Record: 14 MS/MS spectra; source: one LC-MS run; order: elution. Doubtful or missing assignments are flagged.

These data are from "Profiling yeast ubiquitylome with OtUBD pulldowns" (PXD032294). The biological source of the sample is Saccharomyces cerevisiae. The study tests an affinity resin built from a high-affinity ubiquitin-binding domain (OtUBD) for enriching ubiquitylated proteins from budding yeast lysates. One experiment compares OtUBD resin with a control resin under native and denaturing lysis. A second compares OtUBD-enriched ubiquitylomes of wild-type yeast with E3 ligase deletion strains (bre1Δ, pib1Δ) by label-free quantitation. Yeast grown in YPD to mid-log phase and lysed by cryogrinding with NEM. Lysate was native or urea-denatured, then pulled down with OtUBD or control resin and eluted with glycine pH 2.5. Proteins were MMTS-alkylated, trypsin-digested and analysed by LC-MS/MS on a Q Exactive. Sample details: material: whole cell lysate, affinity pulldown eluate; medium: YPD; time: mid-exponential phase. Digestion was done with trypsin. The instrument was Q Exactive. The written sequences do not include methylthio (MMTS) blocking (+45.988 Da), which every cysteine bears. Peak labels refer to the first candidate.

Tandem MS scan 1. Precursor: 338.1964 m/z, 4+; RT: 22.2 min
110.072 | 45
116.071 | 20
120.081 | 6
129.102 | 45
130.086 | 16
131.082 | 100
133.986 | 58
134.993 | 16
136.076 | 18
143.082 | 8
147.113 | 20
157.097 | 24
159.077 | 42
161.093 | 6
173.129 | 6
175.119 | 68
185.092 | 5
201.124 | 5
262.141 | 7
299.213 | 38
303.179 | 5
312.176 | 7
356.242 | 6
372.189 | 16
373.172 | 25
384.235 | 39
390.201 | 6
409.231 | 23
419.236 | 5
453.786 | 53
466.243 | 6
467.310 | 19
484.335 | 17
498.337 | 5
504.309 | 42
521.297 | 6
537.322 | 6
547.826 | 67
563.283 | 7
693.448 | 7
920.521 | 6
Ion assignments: 131.082 -> a2+; 175.119 -> y1+; 547.826 -> y10++; 453.786 -> y8++; 129.102 -> GV-CO internal; 110.072 -> H immonium; 504.309 -> y9++; 159.077 -> b2+; 157.097 -> GV internal; 409.231 -> y3+; 693.448 -> y5+; 312.176 -> y2+; 537.322 -> y4+; 185.092 -> PS internal
Best hit: SAPSTGGVK[+28.0313]KPHR
P(correct): 70%
Alternatives: SAPSTGGVKK[+28.0313]PHR 15%
Measured neutral mass: 1348.756 Da

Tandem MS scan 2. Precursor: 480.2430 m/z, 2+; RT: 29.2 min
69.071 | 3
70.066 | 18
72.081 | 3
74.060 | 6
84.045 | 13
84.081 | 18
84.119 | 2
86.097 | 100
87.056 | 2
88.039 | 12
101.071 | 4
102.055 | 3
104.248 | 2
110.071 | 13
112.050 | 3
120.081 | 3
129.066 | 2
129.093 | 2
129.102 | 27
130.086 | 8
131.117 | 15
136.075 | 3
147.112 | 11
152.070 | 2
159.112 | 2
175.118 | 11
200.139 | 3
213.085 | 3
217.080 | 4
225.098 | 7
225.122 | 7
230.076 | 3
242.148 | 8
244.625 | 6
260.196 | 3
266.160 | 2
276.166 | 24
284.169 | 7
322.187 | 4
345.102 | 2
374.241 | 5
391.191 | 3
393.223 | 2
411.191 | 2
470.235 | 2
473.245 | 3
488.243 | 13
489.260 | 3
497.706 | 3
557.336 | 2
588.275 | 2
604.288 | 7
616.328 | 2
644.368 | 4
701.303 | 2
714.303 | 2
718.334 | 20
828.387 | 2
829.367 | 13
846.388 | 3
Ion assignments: 86.097 -> L/I immonium; 129.102 -> y1-H2O+; 718.334 -> y6+; 84.081 -> K-NH3 immonium; 829.367 -> y7-NH3+; 84.045 -> Q-NH3 immonium; 88.039 -> D immonium; 147.112 -> y1+; 242.148 -> b2+; 130.086 -> y1-NH3+; 225.122 -> b2-NH3+; 604.288 -> y5+; 374.241 -> y3+; 101.071 -> Q immonium; 846.388 -> y7+; 260.196 -> y2+; 489.260 -> y4+; 230.076 -> ND internal; 701.303 -> y6-NH3+; 828.387 -> y7-H2O+; 345.102 -> NDN[+0.9840] internal; 87.056 -> N immonium
Best hit: IQNDN[+0.9840]NLK
P(correct): 95%
Alternatives: none in contention
Elemental formula: C39H66N12O16
Cleavages seen: 7 of 7
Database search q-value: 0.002
Measured neutral mass: 958.471 Da
Order taken from the database: none

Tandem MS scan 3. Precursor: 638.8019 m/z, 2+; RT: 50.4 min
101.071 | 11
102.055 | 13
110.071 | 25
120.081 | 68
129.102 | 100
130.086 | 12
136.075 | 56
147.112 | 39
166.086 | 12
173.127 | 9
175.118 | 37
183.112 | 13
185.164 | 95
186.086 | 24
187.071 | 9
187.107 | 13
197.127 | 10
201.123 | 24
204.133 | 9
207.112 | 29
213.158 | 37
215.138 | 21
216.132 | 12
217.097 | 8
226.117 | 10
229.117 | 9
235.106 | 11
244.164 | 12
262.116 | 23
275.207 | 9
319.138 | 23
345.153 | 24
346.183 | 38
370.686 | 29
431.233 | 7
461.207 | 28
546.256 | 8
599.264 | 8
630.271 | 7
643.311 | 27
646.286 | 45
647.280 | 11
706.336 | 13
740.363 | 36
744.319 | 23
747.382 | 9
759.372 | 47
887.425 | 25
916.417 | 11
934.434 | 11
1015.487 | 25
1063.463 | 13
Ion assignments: 120.081 -> F immonium; 759.372 -> y7+; 646.286 -> y6+; 346.183 -> y3+; 175.118 -> y1+; 461.207 -> y4+; 1015.487 -> y10+; 887.425 -> y8+; 319.138 -> b3+; 262.116 -> b2+; 101.071 -> Q immonium
Best hit: FNGAQLNAN[+0.9840]GNR
P(correct): 95%
Alternatives: none in contention
Elemental formula: C52H81N19O19
Cleavages seen: 8 of 11
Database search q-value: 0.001
Measured neutral mass: 1275.589 Da
Order taken from the database: F1-N2, N7-A8, G10-N11

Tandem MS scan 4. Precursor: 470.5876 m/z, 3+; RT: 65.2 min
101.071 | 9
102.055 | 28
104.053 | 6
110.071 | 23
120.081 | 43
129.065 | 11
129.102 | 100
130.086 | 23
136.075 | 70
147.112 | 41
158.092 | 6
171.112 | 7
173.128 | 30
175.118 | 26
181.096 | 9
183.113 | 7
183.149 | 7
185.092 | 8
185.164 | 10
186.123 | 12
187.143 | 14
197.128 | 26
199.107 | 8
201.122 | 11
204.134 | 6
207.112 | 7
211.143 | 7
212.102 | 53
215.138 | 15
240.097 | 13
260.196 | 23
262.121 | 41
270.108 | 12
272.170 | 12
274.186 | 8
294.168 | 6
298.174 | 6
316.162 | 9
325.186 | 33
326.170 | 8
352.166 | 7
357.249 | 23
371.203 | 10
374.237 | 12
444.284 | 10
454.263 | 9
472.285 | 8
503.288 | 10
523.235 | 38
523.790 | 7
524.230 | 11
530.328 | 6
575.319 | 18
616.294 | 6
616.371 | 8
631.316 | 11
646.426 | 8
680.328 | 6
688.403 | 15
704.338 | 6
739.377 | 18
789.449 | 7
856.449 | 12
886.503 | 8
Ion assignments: 129.102 -> y1-H2O+; 147.112 -> y1+; 262.121 -> b4++; 523.235 -> b4+; 260.196 -> y2+; 130.086 -> y1-NH3+; 357.249 -> y3+; 110.071 -> H immonium; 575.319 -> y5+; 688.403 -> y6+; 444.284 -> y4+; 886.503 -> y8+; 352.166 -> b6-H2O++; 789.449 -> y7+; 298.174 -> SPL internal; 104.053 -> M immonium; 294.168 -> b2+
Best hit: RHNDPTLMSPLK with an M+1 precursor
P(correct): 90%
Alternatives: none in contention
Elemental formula: C60H101N19O18S
Cleavages seen: 9 of 11
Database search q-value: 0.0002
Measured neutral mass: 1408.741 Da (M+1 peak)
Order taken from the database: R1-H2, N3-D4

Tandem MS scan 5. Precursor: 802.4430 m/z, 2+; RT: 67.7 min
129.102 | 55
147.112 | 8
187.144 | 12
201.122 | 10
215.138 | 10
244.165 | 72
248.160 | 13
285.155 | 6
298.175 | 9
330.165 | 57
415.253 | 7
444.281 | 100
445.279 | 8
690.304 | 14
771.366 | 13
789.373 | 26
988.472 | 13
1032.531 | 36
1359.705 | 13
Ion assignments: 244.165 -> y2+; 330.165 -> b3+; 129.102 -> y1-H2O+; 1032.531 -> y9+; 690.304 -> PGYEDK internal; 1359.705 -> b12+; 187.144 -> a2+; 215.138 -> b2+; 147.112 -> y1+
Best hit: TLDIKPGYEDKVPK with an M+1 precursor
P(correct): 90%
Alternatives: none in contention
Elemental formula: C73H119N17O23
Cleavages seen: 5 of 13
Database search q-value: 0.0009
Measured neutral mass: 1602.871 Da (M+1 peak)
Order taken from the database: T1-L2, I4-K5, P6-V12

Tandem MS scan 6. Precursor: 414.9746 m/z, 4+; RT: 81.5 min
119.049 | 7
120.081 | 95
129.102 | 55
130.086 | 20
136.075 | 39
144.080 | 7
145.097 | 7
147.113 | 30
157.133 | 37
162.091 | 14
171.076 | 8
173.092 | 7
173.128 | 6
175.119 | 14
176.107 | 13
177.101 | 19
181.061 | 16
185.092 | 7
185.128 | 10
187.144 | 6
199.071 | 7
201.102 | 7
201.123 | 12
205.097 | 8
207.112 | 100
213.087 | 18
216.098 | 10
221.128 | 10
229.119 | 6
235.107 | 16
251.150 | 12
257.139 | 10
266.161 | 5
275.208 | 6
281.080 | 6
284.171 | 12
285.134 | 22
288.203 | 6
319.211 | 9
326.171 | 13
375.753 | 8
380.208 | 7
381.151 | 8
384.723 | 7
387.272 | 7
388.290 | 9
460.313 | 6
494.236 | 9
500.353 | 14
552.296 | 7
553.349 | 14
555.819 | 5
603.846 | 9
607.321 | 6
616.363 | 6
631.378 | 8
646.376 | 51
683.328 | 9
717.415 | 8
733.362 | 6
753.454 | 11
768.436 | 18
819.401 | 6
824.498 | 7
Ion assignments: 207.112 -> a2+; 120.081 -> F immonium; 129.102 -> y1-H2O+; 147.113 -> y1+; 130.086 -> y1-NH3+; 768.436 -> y6+; 235.107 -> b2+; 326.171 -> PDL internal; 603.846 -> y10++; 388.290 -> y3+; 494.236 -> LHQD internal; 631.378 -> y5+; 381.151 -> HQD internal; 384.723 -> y6++; 275.208 -> y2+
Best hit: SFSQPDLLHQDLKK with an M+1 precursor
P(correct): 99%
Alternatives: none in contention
Elemental formula: C74H118N20O23
Cleavages seen: 7 of 13
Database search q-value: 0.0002
Measured neutral mass: 1655.869 Da (M+1 peak)
Order taken from the database: S1-F2, S3-Q4, P5-L8, Q10-D11

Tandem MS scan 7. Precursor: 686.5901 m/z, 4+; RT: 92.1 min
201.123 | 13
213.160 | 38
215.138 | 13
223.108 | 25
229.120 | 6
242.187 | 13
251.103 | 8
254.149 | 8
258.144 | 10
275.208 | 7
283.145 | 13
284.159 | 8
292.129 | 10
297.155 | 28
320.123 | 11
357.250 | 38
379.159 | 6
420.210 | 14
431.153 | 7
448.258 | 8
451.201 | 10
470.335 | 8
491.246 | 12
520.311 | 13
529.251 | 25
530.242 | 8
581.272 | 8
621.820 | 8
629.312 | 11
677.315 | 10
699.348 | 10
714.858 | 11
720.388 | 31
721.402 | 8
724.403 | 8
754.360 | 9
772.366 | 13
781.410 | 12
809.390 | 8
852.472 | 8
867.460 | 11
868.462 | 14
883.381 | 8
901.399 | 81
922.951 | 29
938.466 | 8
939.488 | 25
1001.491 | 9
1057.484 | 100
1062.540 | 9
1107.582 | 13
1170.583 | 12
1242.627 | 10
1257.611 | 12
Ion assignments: 1057.484 -> y11+; 901.399 -> y9+; 297.155 -> PAQ internal; 529.251 -> y11++; 223.108 -> SY-CO internal; 939.488 -> b8+; 420.210 -> y4+; 242.187 -> b2+; 1107.582 -> b10+; 201.123 -> SI internal; 491.246 -> y5+; 1170.583 -> y12+; 1257.611 -> y13+; 629.312 -> y13++; 258.144 -> SIG internal; 292.129 -> YQ internal; 451.201 -> y9++; 699.348 -> y7+; 754.360 -> y15++; 852.472 -> b7+; 251.103 -> SY internal; 883.381 -> y9-H2O+; 724.403 -> b6+; 809.390 -> y16-H2O++; 448.258 -> KYGV internal; 379.159 -> YQS internal
Best hit: LKYGVYQSPAQSYSIGVSDAHAASDK with an M+1 precursor
P(correct): 98%
Alternatives: none in contention
Elemental formula: C121H184N32O41
Cleavages seen: 13 of 25
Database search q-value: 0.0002
Measured neutral mass: 2742.331 Da (M+1 peak)
Order taken from the database: L1-K2, Y3-Y6, P9-A10, S12-Y13, G16-V17, S18-D19, A20-H21, A23-K26

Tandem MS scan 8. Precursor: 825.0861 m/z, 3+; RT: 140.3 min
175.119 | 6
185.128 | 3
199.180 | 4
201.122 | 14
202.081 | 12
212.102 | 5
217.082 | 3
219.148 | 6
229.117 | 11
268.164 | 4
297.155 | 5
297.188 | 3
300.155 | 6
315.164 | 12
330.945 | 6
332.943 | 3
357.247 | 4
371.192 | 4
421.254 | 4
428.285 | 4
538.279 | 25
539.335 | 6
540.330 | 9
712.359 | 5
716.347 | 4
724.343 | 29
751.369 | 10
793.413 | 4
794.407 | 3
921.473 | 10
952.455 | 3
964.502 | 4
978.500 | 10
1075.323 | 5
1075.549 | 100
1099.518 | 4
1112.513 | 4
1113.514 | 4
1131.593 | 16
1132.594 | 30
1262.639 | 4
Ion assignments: 1075.549 -> y10+; 538.279 -> y10++; 201.122 -> a2+; 229.117 -> b2+; 921.473 -> y8+; 751.369 -> y6+; 978.500 -> y9+; 300.155 -> b3+; 175.119 -> y1+; 712.359 -> b7+; 212.102 -> PGG internal; 371.192 -> b4+; 1113.514 -> b11+ isotope; 1112.513 -> b11+; 421.254 -> y3+; 185.128 -> LA internal
Best hit: DLAANNLN[+0.9840]GEVVSVPGGLQSDFVR with an M+1 precursor
P(correct): 85%
Alternatives: another sequence or form 15%
Elemental formula: C106H170N30O38
Cleavages seen: 11 of 23
Measured neutral mass: 2472.236 Da (M+1 peak)
Order taken from the database: D1-L2, N5-L7, N8-V11, V12-V14, G17-L18, Q19-D21, F22-V23

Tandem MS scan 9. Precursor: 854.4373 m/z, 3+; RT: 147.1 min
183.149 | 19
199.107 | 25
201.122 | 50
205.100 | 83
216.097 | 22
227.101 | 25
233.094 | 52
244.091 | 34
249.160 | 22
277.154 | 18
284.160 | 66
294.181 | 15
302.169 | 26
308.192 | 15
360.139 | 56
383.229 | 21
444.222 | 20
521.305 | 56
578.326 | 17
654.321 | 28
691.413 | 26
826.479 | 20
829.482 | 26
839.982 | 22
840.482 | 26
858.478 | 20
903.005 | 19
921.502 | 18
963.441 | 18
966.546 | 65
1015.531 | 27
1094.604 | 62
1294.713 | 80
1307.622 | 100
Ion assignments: 205.100 -> a2+; 1294.713 -> y11+; 966.546 -> y8+; 1094.604 -> y9+; 233.094 -> b2+; 840.482 -> y15++ isotope; 829.482 -> y7+; 839.982 -> y15++; 921.502 -> y16++
Best hit: TMNEENYGTLISIQHLQSIVNR with an M+1 precursor
P(correct): 85%
Alternatives: another sequence or form 15%
Elemental formula: C109H178N32O37S
Cleavages seen: 7 of 21
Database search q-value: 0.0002
Measured neutral mass: 2560.290 Da (M+1 peak)
Order taken from the database: T1-M2, N3-N6, G8-I11, S12-I13, L16-R22

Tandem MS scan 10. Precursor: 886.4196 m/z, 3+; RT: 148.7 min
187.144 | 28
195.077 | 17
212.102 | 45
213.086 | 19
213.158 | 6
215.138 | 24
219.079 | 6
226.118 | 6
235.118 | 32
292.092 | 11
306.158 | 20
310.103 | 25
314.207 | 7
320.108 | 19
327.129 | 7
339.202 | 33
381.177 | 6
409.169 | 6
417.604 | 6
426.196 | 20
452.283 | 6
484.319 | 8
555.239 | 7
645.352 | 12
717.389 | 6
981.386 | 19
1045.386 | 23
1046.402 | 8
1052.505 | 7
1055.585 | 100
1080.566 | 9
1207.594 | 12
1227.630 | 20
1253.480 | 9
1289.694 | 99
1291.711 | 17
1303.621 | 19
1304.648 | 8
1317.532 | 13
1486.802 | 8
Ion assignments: 187.144 -> a2+; 215.138 -> b2+; 1045.386 -> y8+; 306.158 -> y2+; 1227.630 -> b11+; 981.386 -> y8-CH4SO+; 1080.566 -> b10+; 314.207 -> b3+
Best hit: TLVLVSHSQDFLNGVCTNM[+15.9949]IDMR with an M+2 precursor
P(correct): 80%
Alternatives: TLVLVSHSQDFLN[+0.9840]GVCTNM[+15.9949]IDMR with an M+1 precursor 5%
Measured neutral mass: 2656.237 Da (M+2 peak)

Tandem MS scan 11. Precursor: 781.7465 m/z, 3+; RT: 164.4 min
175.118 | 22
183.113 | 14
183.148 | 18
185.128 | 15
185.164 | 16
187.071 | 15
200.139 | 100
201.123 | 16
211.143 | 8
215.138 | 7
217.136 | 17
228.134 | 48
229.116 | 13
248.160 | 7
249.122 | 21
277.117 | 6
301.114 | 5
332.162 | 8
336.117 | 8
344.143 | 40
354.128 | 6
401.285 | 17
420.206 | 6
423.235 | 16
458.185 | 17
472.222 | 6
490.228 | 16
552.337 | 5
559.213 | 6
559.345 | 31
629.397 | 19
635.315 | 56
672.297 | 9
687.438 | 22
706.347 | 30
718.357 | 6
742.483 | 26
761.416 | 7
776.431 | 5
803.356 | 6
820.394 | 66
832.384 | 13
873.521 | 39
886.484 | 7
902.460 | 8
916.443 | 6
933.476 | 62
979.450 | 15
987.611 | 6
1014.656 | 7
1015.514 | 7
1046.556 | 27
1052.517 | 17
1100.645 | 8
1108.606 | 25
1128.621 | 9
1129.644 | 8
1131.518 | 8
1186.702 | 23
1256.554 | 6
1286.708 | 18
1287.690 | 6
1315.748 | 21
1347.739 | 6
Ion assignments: 200.139 -> a2+; 228.134 -> b2+; 344.143 -> IDD internal; 559.345 -> y5+; 1186.702 -> y11+; 687.438 -> y6+; 1315.748 -> y12+; 458.185 -> b4+; 1014.656 -> y9+; 248.160 -> y2+; 886.484 -> y16++
Best hit: NIDDILDDIEGDLTIKPTITK with an M+1 precursor
P(correct): 85%
Alternatives: N[+0.9840]IDDILDDIEGDLTIKPTITK 5%
Elemental formula: C102H172N24O38
Cleavages seen: 9 of 20
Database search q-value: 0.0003
Measured neutral mass: 2342.218 Da (M+1 peak)
Order taken from the database: N1-I2, L6-I9, G11-D12, L13-I15, P17-I19, T20-K21

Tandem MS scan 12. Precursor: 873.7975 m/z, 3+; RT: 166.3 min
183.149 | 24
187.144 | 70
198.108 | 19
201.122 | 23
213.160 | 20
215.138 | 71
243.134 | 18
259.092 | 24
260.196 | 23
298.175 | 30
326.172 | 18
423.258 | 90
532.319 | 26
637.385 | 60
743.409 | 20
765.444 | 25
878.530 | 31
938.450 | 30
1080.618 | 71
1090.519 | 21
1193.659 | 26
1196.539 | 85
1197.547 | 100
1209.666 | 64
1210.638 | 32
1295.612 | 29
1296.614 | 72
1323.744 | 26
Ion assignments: 1197.547 -> b10+ isotope; 423.258 -> y3+; 1196.539 -> b10+; 1296.614 -> b11+ isotope; 215.138 -> TI internal; 1080.618 -> y9+; 187.144 -> TI-CO internal; 1209.666 -> y10+; 637.385 -> y5+; 878.530 -> y7+; 938.450 -> b8+; 1295.612 -> b11+; 765.444 -> y6+; 259.092 -> EE internal; 260.196 -> y2+; 213.160 -> VL internal; 243.134 -> LE internal
Best hit: KLYDFAAEEEVLETTIQTIYLK with an M+2 precursor
P(correct): 90%
Alternatives: none in contention
Elemental formula: C121H189N25O39
Cleavages seen: 10 of 21
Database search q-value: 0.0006
Measured neutral mass: 2618.371 Da (M+2 peak)
Order taken from the database: K1-E8, T18-I19, L21-K22

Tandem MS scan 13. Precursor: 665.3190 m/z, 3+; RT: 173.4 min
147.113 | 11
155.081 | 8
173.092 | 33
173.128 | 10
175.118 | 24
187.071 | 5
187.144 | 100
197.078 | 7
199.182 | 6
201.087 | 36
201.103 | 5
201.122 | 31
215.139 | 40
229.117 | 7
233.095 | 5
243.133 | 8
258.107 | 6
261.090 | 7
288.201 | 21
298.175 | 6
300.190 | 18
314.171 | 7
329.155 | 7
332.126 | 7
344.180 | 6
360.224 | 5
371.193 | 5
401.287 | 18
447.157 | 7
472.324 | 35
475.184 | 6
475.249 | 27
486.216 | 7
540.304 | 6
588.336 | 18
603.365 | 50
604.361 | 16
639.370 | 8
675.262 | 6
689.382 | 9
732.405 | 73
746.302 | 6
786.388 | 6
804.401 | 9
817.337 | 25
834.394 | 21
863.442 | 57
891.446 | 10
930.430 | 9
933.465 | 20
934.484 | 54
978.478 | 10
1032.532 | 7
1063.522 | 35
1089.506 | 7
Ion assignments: 732.405 -> y6+; 863.442 -> y7+; 934.484 -> y8+; 603.365 -> y5+; 215.139 -> LE-CO internal; 201.087 -> b2+; 472.324 -> y4+; 1063.522 -> y9+; 173.092 -> a2+; 201.122 -> DI-CO internal; 817.337 -> b8+; 175.118 -> y1+; 288.201 -> y2+; 401.287 -> y3+; 930.430 -> b9+; 243.133 -> LE internal; 332.126 -> b3+; 229.117 -> DI internal; 261.090 -> EM internal; 314.171 -> ALE internal; 447.157 -> b4+; 258.107 -> DAA internal; 475.184 -> MDID internal; 675.262 -> b6+; 746.302 -> b7+; 187.071 -> DA internal; 371.193 -> IDAA internal; 233.095 -> EM-CO internal
Best hit: AEMDIDAALEAMEMALLR with an M+1 precursor
P(correct): 99%
Alternatives: none in contention
Elemental formula: C83H141N21O29S3
Cleavages seen: 15 of 17
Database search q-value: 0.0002
Measured neutral mass: 1992.935 Da (M+1 peak)
Order taken from the database: A1-E2, I5-D6

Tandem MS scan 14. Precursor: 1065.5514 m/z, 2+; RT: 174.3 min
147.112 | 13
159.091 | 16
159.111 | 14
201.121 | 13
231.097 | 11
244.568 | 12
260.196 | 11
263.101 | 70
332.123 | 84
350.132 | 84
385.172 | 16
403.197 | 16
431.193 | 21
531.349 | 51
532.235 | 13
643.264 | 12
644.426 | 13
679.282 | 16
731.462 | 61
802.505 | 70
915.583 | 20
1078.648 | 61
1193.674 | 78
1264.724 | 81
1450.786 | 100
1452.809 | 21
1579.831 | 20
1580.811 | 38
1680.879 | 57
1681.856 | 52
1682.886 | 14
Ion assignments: 1450.786 -> y13+; 350.132 -> b3+; 332.123 -> b3-H2O+; 1264.724 -> y12+; 1193.674 -> y11+; 263.101 -> b2+; 802.505 -> y8+; 731.462 -> y7+; 1078.648 -> y10+; 1680.879 -> y15+; 531.349 -> y5+; 431.193 -> b4-H2O+; 915.583 -> y9+; 1579.831 -> y14+; 159.091 -> W immonium; 679.282 -> b6+; 644.426 -> y6+; 532.235 -> b5-H2O+; 147.112 -> y1+; 201.121 -> VT internal; 231.097 -> TE internal; 260.196 -> y2+
Best hit: FDSVTEWADYIASLGTLLK with an M+1 precursor
P(correct): 90%
Alternatives: none in contention
Elemental formula: C99H149N21O31
Cleavages seen: 15 of 18
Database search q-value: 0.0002
Measured neutral mass: 2129.088 Da (M+1 peak)
Order taken from the database: F1-D2, G15-L17